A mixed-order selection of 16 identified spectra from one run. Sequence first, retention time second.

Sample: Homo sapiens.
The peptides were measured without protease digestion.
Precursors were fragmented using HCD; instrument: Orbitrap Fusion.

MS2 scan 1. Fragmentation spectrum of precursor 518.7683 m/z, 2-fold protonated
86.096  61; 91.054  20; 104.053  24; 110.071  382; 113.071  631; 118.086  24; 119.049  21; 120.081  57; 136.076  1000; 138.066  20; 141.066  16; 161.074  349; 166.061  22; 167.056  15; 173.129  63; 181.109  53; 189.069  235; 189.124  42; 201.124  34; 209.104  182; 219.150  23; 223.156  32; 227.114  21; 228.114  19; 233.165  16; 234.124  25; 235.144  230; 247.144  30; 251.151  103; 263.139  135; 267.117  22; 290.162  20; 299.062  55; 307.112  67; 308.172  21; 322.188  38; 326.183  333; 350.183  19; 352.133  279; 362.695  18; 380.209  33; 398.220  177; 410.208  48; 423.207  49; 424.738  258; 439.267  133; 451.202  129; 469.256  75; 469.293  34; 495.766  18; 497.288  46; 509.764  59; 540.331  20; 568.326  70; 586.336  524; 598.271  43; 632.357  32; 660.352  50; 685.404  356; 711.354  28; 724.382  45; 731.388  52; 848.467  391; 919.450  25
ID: GMYVFLHAV
Posterior probability: 0.99
Peak annotations: 136.076 is imm Y; 586.336 is y5; 848.467 is y7; 110.071 is imm H; 685.404 is y6; 161.074 is a2; 326.183 is y3; 352.133 is b3; 424.738 is y7²⁺; 189.069 is b2; 235.144 is internal-YV-CO; 209.104 is internal-HA; 398.220 is internal-FLH; 263.139 is internal-YV; 439.267 is y4; 451.202 is b4; 251.151 is internal-LH; 469.256 is internal-FLHA; 86.096 is imm L/I; 509.764 is prec-H2O²⁺; 120.081 is imm F; 181.109 is internal-HA-CO; 423.207 is a4; 410.208 is internal-YVF; 497.288 is internal-VFLH; 598.271 is b5; 189.124 is y2; 322.188 is internal-LHA; 223.156 is internal-LH-CO; 247.144 is internal-VF; 711.354 is b6; 919.450 is b8; 104.053 is imm M; 118.086 is y1; 219.150 is internal-VF-CO; 308.172 is y3-H2O
Elution time: 80.0 minutes

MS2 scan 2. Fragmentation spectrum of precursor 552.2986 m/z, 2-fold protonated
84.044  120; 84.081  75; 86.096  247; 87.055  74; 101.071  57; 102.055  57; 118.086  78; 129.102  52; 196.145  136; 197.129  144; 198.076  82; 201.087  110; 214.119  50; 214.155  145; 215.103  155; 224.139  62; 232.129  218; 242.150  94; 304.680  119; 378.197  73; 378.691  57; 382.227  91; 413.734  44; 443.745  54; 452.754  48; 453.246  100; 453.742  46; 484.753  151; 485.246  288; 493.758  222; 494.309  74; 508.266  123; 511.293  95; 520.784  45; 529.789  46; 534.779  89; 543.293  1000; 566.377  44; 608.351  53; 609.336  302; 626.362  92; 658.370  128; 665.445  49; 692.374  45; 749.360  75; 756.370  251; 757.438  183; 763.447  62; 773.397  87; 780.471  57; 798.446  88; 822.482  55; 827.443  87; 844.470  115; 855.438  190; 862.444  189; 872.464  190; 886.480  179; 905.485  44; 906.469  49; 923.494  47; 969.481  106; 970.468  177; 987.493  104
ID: QLIRDM[Oxidation]VNV
Posterior probability: 0.99
Peak annotations: 543.293 is prec-H2O²⁺; 609.336 is b5-NH3; 485.246 is b8-NH3²⁺; 756.370 is b6-NH3; 86.096 is imm L/I; 493.758 is b8²⁺; 232.129 is y2; 855.438 is b7-NH3; 872.464 is b7; 862.444 is y7; 215.103 is y2-NH3; 484.753 is b8-H2O²⁺; 214.155 is a2; 84.044 is imm Q-NH3; 304.680 is b5-H2O²⁺; 844.470 is a7; 969.481 is b8-NH3; 242.150 is b2; 626.362 is b5; 798.446 is y7-CH4SO; 773.397 is b6; 118.086 is y1; 749.360 is y6; 494.309 is b4-NH3; 87.055 is imm N; 378.197 is b6-H2O²⁺; 224.139 is b2-H2O; 101.071 is a1; 378.691 is b6-NH3²⁺; 608.351 is b5-H2O; 214.119 is y2-H2O
Elution time: 49.0 minutes

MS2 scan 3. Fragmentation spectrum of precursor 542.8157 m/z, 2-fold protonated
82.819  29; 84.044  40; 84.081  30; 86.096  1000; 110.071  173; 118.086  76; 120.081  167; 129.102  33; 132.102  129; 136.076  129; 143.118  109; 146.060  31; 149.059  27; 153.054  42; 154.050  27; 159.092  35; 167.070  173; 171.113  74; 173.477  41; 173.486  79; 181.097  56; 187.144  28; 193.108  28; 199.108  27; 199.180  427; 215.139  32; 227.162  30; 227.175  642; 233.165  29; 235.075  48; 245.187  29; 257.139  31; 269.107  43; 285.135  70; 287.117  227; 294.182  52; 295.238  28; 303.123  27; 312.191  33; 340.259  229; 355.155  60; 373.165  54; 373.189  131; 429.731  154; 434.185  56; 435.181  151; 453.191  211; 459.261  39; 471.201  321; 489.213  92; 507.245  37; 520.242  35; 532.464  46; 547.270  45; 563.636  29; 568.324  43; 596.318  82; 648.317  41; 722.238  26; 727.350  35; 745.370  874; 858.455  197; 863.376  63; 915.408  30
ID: LLIPTLFHM
Posterior probability: 0.99
Peak annotations: 86.096 is imm L/I; 745.370 is y6; 227.175 is b2; 199.180 is a2; 340.259 is b3; 287.117 is y2; 858.455 is y7; 110.071 is imm H; 120.081 is imm F; 429.731 is y7²⁺; 373.189 is y6²⁺; 596.318 is internal-PTLFH; 171.113 is internal-PT-CO; 285.135 is internal-FH; 434.185 is y3; 181.097 is internal-PT-H2O; 294.182 is internal-IPT-H2O; 547.270 is y4; 269.107 is y2-H2O; 648.317 is y5; 459.261 is internal-PTLF; 312.191 is internal-IPT; 215.139 is internal-TL; 257.139 is internal-FH-CO; 187.144 is internal-TL-CO; 199.108 is internal-PT
Elution time: 104.0 minutes

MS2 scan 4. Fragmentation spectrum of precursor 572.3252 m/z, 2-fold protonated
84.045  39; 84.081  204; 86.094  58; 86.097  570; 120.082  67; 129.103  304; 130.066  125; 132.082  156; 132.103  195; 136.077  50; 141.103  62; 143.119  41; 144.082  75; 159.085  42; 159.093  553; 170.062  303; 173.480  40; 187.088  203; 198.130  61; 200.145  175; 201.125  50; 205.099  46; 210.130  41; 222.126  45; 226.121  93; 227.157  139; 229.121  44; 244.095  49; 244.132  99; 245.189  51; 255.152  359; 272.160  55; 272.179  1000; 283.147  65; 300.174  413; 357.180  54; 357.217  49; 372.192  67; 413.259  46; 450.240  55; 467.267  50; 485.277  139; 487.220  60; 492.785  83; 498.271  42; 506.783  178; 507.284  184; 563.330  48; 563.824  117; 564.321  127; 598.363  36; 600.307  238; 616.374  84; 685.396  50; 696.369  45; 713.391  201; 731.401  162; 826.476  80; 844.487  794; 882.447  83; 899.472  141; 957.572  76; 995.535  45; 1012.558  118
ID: WILDKQDLL
Posterior probability: 0.99
Peak annotations: 272.179 is a2; 844.487 is y7; 86.097 is imm L/I; 159.093 is imm W; 300.174 is b2; 84.081 is imm K-NH3; 713.391 is y6-H2O; 132.103 is y1; 507.284 is b8²⁺ M+1; 506.783 is b8²⁺; 731.401 is y6; 899.472 is b7; 485.277 is internal-LDKQ; 1012.558 is b8; 244.132 is internal-DK; 616.374 is y5; 882.447 is b7-NH3; 826.476 is y7-H2O; 957.572 is y8; 372.192 is internal-DKQ; 487.220 is internal-DKQD; 450.240 is b7²⁺; 357.180 is internal-QDL; 245.189 is y2; 201.125 is internal-LD-CO; 244.095 is internal-QD; 357.217 is internal-LDK; 563.330 is prec-H2O²⁺; 413.259 is b3; 995.535 is b8-NH3; 229.121 is internal-LD; 498.271 is b8-NH3²⁺; 84.045 is imm Q-NH3; 598.363 is y5-H2O
Elution time: 85.4 minutes

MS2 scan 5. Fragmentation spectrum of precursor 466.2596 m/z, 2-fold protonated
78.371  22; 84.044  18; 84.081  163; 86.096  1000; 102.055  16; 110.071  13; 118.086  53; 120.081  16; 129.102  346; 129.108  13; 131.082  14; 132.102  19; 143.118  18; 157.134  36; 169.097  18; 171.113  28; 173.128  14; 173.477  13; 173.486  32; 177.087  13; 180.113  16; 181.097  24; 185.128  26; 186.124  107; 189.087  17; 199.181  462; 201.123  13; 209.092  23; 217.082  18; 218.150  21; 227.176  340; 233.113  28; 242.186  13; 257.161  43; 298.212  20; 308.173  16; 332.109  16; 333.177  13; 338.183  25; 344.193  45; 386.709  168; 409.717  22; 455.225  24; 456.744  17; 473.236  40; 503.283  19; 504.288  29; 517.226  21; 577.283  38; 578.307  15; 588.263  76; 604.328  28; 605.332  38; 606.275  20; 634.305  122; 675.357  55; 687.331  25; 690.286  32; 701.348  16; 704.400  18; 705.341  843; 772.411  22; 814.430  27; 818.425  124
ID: ILAGKSEDV
Posterior probability: 0.99
Peak annotations: 86.096 is imm L/I; 705.341 is y7; 199.181 is a2; 227.176 is b2; 84.081 is imm K-NH3; 818.425 is y8; 634.305 is y6; 186.124 is internal-GK; 118.086 is y1; 344.193 is internal-AGKS; 257.161 is internal-AGK; 577.283 is y5; 157.134 is internal-LA-CO; 233.113 is y2; 814.430 is b8; 185.128 is internal-LA; 687.331 is y7-H2O; 409.717 is y8²⁺; 298.212 is b3; 217.082 is internal-SE; 84.044 is imm E-H2O; 189.087 is internal-SE-CO; 102.055 is imm E; 332.109 is internal-SED
Elution time: 31.1 minutes

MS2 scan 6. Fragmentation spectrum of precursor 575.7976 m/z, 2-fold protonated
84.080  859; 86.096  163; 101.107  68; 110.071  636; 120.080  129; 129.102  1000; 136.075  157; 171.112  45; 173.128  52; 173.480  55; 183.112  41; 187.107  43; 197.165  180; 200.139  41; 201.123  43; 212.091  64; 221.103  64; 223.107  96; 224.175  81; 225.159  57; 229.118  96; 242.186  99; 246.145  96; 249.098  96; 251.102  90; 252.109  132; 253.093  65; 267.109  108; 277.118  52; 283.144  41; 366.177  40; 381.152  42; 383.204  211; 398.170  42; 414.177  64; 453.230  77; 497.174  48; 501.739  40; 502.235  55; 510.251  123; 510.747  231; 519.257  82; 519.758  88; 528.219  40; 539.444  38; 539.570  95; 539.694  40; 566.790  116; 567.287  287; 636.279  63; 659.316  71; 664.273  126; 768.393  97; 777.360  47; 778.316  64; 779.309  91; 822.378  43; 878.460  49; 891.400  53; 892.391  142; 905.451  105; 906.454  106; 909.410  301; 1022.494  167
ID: KLSYFEHNL
Posterior probability: 0.99
Peak annotations: 84.080 is imm K-NH3; 110.071 is imm H; 909.410 is y7; 567.287 is prec-NH3²⁺; 383.204 is y3; 1022.494 is y8; 86.096 is imm L/I; 136.075 is imm Y; 892.391 is y7-NH3; 252.109 is internal-HN; 120.080 is imm F; 510.251 is b8²⁺; 566.790 is prec-H2O²⁺; 267.109 is internal-EH; 906.454 is b7 M+1; 905.451 is b7; 242.186 is b2; 768.393 is b6; 223.107 is internal-SY-CO; 229.118 is y2-NH3; 246.145 is y2; 249.098 is internal-EH-H2O; 251.102 is internal-SY; 224.175 is b2-H2O; 453.230 is b7²⁺; 659.316 is y5; 101.107 is a1; 414.177 is internal-FEH; 225.159 is b2-NH3; 891.400 is y7-H2O; 277.118 is internal-FE; 173.128 is internal-LS-CO; 822.378 is y6; 201.123 is internal-LS; 381.152 is internal-EHN; 398.170 is internal-SYF; 183.112 is internal-LS-H2O; 501.739 is b8-NH3²⁺; 366.177 is y3-NH3; 528.219 is internal-FEHN
Elution time: 51.2 minutes

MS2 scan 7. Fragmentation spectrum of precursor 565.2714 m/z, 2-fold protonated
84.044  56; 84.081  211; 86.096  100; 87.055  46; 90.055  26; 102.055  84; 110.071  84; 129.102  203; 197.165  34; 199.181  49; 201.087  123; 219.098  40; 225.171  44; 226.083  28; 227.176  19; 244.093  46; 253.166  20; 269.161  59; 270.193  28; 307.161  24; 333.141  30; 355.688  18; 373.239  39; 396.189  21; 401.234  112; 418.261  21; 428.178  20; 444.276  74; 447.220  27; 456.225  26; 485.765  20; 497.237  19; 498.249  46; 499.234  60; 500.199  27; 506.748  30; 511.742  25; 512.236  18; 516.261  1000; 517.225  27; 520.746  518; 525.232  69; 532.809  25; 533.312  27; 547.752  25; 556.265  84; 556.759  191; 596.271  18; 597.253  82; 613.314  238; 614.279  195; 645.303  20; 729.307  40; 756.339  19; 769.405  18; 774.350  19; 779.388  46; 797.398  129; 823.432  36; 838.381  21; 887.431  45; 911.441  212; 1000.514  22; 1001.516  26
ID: RLMDPPSNEA
Posterior probability: 0.99
Peak annotations: 516.261 is b4; 520.746 is b9²⁺; 613.314 is b5; 911.441 is b8; 614.279 is y6; 556.759 is prec-NH3²⁺; 797.398 is b7; 201.087 is y2-H2O; 401.234 is b3; 86.096 is imm L/I; 102.055 is imm E; 556.265 is prec-H2O²⁺; 597.253 is y6-NH3; 525.232 is internal-PPSNE; 499.234 is b4-NH3; 84.044 is imm E-H2O; 779.388 is b7-H2O; 498.249 is b4-H2O; 87.055 is imm N; 244.093 is internal-NE; 219.098 is y2; 729.307 is y7; 373.239 is a3; 333.141 is y3; 226.083 is internal-NE-H2O; 270.193 is b2; 500.199 is y5-NH3; 517.225 is y5; 447.220 is b8-H2O²⁺; 456.225 is b8²⁺; 90.055 is y1; 511.742 is b9-H2O²⁺; 307.161 is b5²⁺; 396.189 is internal-PPSN; 253.166 is b2-NH3; 428.178 is internal-PSNE; 512.236 is b9-NH3²⁺; 355.688 is b6²⁺; 596.271 is y6-H2O; 769.405 is a7
Apparently also in the isolation window: KLLETM[Oxidation]QHL (2+, m/z 564.81): 269.161 is y2; 645.303 is y5; 774.350 is y6; 887.431 is y7; 1000.514 is y8
Elution time: 37.4 minutes

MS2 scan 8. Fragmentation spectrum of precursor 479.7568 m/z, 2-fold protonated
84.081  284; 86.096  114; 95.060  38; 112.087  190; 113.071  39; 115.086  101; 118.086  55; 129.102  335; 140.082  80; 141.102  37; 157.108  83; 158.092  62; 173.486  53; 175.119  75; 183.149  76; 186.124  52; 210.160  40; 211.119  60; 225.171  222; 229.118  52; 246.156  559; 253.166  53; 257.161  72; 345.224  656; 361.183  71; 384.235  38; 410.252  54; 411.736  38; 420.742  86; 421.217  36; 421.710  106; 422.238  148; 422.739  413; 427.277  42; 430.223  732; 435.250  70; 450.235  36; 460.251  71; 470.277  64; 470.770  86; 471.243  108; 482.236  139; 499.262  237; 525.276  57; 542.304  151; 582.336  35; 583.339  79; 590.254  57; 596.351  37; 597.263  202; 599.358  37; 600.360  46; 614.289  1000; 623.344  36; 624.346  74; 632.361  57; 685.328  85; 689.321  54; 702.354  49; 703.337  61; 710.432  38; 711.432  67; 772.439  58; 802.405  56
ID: RLGGDDARV
Posterior probability: 0.99
Peak annotations: 614.289 is b6; 345.224 is y3; 499.262 is b5; 597.263 is b6-NH3; 112.087 is imm R-NH3; 482.236 is b5-NH3; 86.096 is imm L/I; 471.243 is prec-NH3²⁺; 685.328 is b7; 257.161 is y2-NH3; 460.251 is y4; 802.405 is y8; 118.086 is y1; 689.321 is y7; 253.166 is b2-NH3; 384.235 is b4; 421.217 is b8²⁺
Elution time: 24.7 minutes

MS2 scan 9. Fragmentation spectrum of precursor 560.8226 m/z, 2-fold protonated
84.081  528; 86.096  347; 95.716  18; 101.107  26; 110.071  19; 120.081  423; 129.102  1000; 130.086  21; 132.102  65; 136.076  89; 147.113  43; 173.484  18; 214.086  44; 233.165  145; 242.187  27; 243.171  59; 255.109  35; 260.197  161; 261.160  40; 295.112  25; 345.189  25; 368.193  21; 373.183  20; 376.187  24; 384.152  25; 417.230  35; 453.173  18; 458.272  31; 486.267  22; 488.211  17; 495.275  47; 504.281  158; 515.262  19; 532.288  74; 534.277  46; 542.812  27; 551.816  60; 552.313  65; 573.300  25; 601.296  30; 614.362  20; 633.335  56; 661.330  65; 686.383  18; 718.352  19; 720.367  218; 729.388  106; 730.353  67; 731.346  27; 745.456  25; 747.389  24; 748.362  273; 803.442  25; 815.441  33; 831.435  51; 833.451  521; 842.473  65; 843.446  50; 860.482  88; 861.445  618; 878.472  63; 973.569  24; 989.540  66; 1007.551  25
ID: FLDRESIKL
Posterior probability: 0.99
Peak annotations: 861.445 is b7; 84.081 is imm K-NH3; 833.451 is a7; 120.081 is imm F; 86.096 is imm L/I; 748.362 is b6; 720.367 is a6; 260.197 is y2; 233.165 is a2; 860.482 is y7; 532.288 is b4; 730.353 is b6-H2O; 989.540 is b8; 132.102 is y1; 552.313 is prec-NH3²⁺; 661.330 is b5; 842.473 is y7-H2O; 551.816 is prec-H2O²⁺; 243.171 is y2-NH3; 633.335 is a5; 495.275 is b8²⁺; 261.160 is b2; 242.187 is y2-H2O; 101.107 is imm K; 745.456 is y6; 973.569 is y8; 376.187 is b3; 486.267 is b8-H2O²⁺; 373.183 is internal-RES; 515.262 is b4-NH3; 488.211 is internal-DRES
Elution time: 57.5 minutes

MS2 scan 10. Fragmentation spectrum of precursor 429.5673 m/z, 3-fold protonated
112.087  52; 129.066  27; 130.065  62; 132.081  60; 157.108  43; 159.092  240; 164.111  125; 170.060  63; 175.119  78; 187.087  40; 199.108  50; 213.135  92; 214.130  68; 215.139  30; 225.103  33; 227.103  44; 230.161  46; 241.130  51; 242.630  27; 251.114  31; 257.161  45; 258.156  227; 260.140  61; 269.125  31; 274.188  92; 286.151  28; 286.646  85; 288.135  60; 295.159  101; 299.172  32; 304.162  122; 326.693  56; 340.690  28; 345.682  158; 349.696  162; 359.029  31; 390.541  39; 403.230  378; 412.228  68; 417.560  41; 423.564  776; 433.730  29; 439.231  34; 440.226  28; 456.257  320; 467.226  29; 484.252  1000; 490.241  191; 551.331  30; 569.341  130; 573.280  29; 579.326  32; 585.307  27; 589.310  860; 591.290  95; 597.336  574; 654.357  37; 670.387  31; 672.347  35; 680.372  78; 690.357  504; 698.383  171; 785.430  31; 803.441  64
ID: RTPELTWERV
Posterior probability: 0.99
Peak annotations: 484.252 is b4; 589.310 is y4; 423.564 is prec-H2O³⁺; 597.336 is b5; 690.357 is y5; 403.230 is y3; 456.257 is a4; 159.092 is imm W; 258.156 is b2; 698.383 is b6; 349.696 is b6²⁺; 345.682 is y5²⁺; 569.341 is a5; 295.159 is y4²⁺; 274.188 is y2; 286.646 is y4-NH3²⁺; 680.372 is b6-H2O; 803.441 is y6; 260.140 is internal-TW-CO; 288.135 is internal-TW; 112.087 is imm R-NH3; 241.130 is b2-NH3; 199.108 is internal-TP; 230.161 is a2; 257.161 is y2-NH3; 227.103 is internal-PE; 672.347 is y5-H2O; 579.326 is b5-H2O; 299.172 is b5²⁺; 670.387 is a6; 785.430 is y6-H2O; 215.139 is internal-LT; 573.280 is internal-TWER; 433.730 is b7-H2O²⁺; 467.226 is b4-NH3; 340.690 is b6-H2O²⁺; 286.151 is y4-H2O²⁺; 242.630 is b4²⁺; 585.307 is b9²⁺
Elution time: 53.5 minutes

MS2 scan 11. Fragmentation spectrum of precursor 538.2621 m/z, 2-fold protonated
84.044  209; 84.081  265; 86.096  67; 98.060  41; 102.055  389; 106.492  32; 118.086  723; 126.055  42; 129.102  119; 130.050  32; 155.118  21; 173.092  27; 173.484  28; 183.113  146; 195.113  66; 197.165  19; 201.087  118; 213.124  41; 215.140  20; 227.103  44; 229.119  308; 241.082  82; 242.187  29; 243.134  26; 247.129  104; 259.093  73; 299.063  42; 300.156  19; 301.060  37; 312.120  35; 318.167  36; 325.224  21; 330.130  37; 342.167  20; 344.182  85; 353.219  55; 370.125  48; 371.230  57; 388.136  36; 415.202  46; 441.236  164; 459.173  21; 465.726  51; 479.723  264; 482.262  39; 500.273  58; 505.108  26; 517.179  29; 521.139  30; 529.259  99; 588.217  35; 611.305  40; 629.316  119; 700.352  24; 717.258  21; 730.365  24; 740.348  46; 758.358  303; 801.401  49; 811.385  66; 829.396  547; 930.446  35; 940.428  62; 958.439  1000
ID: KLEEEEAEV
Posterior probability: 0.99
Peak annotations: 958.439 is b8; 118.086 is y1; 829.396 is b7; 102.055 is imm E; 229.119 is y2-H2O; 758.358 is b6; 84.081 is imm K-NH3; 479.723 is b8²⁺; 84.044 is imm E-H2O; 629.316 is b5; 201.087 is internal-EA; 247.129 is y2; 529.259 is prec-H2O²⁺; 241.082 is internal-EE-H2O; 259.093 is internal-EE; 86.096 is imm L/I; 811.385 is b7-H2O; 940.428 is b8-H2O; 500.273 is b4; 371.230 is b3; 353.219 is b3-H2O; 801.401 is a7; 370.125 is internal-EEE-H2O; 740.348 is b6-H2O; 415.202 is b7²⁺; 611.305 is b5-H2O; 482.262 is b4-H2O; 330.130 is internal-EEA; 388.136 is internal-EEE; 318.167 is y3; 930.446 is a8; 312.120 is internal-EEA-H2O; 517.179 is internal-EEEE; 242.187 is b2; 173.092 is internal-EA-CO; 243.134 is internal-LE; 730.365 is a6; 459.173 is internal-EEEA; 215.140 is internal-LE-CO; 300.156 is y3-H2O
Elution time: 34.1 minutes

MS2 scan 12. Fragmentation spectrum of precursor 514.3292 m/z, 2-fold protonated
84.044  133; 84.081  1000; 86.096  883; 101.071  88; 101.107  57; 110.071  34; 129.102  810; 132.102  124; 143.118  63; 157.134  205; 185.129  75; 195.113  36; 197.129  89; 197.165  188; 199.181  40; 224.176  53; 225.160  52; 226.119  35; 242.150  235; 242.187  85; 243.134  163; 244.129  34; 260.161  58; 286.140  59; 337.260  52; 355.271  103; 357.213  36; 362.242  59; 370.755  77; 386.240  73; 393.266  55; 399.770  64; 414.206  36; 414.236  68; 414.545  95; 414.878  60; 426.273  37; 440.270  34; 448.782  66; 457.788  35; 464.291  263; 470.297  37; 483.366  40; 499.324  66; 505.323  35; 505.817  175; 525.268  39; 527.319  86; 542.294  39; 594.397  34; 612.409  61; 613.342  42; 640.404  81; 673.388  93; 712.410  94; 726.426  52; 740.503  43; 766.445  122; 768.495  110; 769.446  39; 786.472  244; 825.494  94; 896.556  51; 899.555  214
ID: KLLKDGIQL
Posterior probability: 0.99
Peak annotations: 84.081 is imm K-NH3; 86.096 is imm L/I; 786.472 is y7; 242.150 is y2-H2O; 899.555 is y8; 505.817 is prec-NH3²⁺; 243.134 is y2-NH3; 84.044 is imm Q-NH3; 132.102 is y1; 768.495 is b7; 355.271 is b3; 673.388 is y6; 101.071 is imm Q; 242.187 is b2; 414.236 is internal-LKDG; 448.782 is b8²⁺; 286.140 is internal-DGI; 260.161 is y2; 101.107 is a1; 224.176 is b2-H2O; 337.260 is b3-H2O; 225.160 is b2-NH3; 896.556 is b8; 740.503 is a7; 483.366 is b4; 769.446 is y7-NH3; 470.297 is internal-LLKD; 357.213 is internal-LKD; 505.323 is prec-H2O²⁺; 440.270 is b8-NH3²⁺
Elution time: 54.2 minutes

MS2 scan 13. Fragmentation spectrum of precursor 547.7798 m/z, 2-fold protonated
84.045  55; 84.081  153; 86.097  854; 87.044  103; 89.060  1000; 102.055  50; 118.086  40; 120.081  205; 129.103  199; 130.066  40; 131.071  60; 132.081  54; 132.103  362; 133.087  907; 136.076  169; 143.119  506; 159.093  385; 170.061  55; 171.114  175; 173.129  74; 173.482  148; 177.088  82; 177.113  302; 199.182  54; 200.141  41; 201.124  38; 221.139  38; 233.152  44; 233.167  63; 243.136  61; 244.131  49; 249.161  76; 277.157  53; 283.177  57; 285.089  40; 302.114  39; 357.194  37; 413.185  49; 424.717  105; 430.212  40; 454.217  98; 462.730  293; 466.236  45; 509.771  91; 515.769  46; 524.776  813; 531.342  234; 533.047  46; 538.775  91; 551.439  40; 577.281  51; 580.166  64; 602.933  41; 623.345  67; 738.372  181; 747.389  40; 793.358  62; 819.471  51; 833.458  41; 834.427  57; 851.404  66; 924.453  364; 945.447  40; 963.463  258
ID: GLWDKFSEL
Posterior probability: 0.99
Peak annotations: 86.097 is imm L/I; 143.119 is a2; 159.093 is imm W; 924.453 is y7; 132.103 is y1; 462.730 is y7²⁺; 963.463 is b8; 120.081 is imm F; 738.372 is y6; 171.114 is b2; 84.081 is imm K-NH3; 538.775 is prec-H2O²⁺; 623.345 is y5; 243.136 is y2-H2O; 834.427 is b7; 84.045 is imm E-H2O; 577.281 is internal-WDKF; 102.055 is imm E; 244.131 is internal-DK; 945.447 is b8-H2O; 430.212 is internal-WDK; 747.389 is b6; 302.114 is internal-WD; 357.194 is b3
Elution time: 91.1 minutes

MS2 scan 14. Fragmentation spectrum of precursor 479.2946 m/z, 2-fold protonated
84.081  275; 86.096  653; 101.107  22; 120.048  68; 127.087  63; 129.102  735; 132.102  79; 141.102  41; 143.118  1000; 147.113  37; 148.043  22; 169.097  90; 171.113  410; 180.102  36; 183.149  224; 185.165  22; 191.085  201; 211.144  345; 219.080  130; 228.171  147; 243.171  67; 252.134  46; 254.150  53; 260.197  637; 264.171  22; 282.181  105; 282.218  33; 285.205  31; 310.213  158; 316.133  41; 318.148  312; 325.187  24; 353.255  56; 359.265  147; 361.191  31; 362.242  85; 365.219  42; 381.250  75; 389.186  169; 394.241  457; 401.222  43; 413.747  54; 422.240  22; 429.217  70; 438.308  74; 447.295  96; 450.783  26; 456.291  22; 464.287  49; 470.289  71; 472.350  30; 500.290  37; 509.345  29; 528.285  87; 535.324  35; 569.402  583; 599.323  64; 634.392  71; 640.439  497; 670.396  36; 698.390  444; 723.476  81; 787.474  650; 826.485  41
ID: GLM[Oxidation]APLVKL
Posterior probability: 0.99
Peak annotations: 143.118 is a2; 86.096 is imm L/I; 787.474 is y7; 260.197 is y2; 569.402 is y5; 640.439 is y6; 394.241 is y7²⁺; 698.390 is b7; 171.113 is b2; 211.144 is internal-PL; 318.148 is b3; 84.081 is imm K-NH3; 183.149 is internal-PL-CO; 191.085 is internal-M[Oxidation]A-CO; 389.186 is b4; 310.213 is internal-PLV; 228.171 is internal-VK; 359.265 is y3; 219.080 is internal-M[Oxidation]A; 282.181 is internal-APL; 447.295 is prec-CH4SO²⁺; 169.097 is internal-AP; 362.242 is y7-CH4SO²⁺; 723.476 is y7-CH4SO; 132.102 is y1; 381.250 is internal-APLV; 438.308 is internal-PLVK; 634.392 is b7-CH4SO; 470.289 is prec-H2O²⁺; 429.217 is internal-LM[Oxidation]AP; 243.171 is y2-NH3; 599.323 is b6; 413.747 is b8²⁺; 254.150 is b3-CH4SO; 141.102 is internal-AP-CO; 316.133 is internal-M[Oxidation]AP; 826.485 is b8; 670.396 is a7; 535.324 is b6-CH4SO; 285.205 is y5²⁺; 361.191 is a4; 472.350 is y4; 450.783 is y8²⁺; 325.187 is b4-CH4SO; 422.240 is b5-CH4SO; 101.107 is imm K
Elution time: 68.9 minutes

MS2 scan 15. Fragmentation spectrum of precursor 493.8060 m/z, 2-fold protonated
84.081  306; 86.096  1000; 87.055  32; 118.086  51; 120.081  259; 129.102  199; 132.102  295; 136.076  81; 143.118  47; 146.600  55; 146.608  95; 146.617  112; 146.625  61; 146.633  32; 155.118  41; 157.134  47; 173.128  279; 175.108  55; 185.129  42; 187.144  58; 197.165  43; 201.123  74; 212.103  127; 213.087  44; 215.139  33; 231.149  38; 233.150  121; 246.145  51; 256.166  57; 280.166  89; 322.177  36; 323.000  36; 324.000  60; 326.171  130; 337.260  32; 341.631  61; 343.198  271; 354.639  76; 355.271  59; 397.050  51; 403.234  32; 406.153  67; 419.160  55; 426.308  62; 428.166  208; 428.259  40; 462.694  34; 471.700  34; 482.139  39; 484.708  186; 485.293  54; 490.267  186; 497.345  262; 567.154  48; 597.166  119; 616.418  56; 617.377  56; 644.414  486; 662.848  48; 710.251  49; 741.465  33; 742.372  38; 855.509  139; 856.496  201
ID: KLLAAFPNL
Posterior probability: 0.99
Peak annotations: 86.096 is imm L/I; 644.414 is b6; 84.081 is imm K-NH3; 132.102 is y1; 343.198 is y3; 497.345 is b5; 120.081 is imm F; 490.267 is y4; 855.509 is b8; 326.171 is y3-NH3; 212.103 is internal-PN; 426.308 is b4; 355.271 is b3; 256.166 is internal-LAA; 616.418 is a6; 485.293 is prec-NH3²⁺; 246.145 is y2; 157.134 is internal-LA-CO; 185.129 is internal-LA; 428.259 is b8²⁺; 741.465 is b7; 403.234 is internal-LAAF; 337.260 is b3-H2O; 87.055 is imm N
Elution time: 82.2 minutes

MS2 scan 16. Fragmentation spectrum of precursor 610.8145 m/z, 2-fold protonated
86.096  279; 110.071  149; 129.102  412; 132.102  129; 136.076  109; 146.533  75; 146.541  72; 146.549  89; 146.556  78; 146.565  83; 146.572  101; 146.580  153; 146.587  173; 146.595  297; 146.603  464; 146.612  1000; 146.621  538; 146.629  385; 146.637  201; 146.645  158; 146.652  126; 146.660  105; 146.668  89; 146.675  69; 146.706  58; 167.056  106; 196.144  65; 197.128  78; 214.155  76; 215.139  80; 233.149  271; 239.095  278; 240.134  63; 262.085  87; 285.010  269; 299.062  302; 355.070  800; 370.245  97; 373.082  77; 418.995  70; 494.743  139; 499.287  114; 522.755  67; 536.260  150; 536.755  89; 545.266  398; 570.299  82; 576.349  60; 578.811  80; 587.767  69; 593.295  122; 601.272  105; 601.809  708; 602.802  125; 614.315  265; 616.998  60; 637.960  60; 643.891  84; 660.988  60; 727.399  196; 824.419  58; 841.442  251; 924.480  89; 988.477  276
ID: KQIEDLNM[Oxidation]TL
Posterior probability: 0.99
Peak annotations: 601.809 is prec-H2O²⁺; 545.266 is b9²⁺; 86.096 is imm L/I; 988.477 is b8; 233.149 is y2; 614.315 is b5; 841.442 is b7; 727.399 is b6; 536.260 is b9-H2O²⁺; 494.743 is b8²⁺; 132.102 is y1; 499.287 is b4; 370.245 is b3; 536.755 is b9-NH3²⁺; 924.480 is b8-CH4SO; 215.139 is y2-H2O; 578.811 is prec-CH4SO²⁺; 240.134 is b2-NH3; 824.419 is b7-NH3
Elution time: 49.8 minutes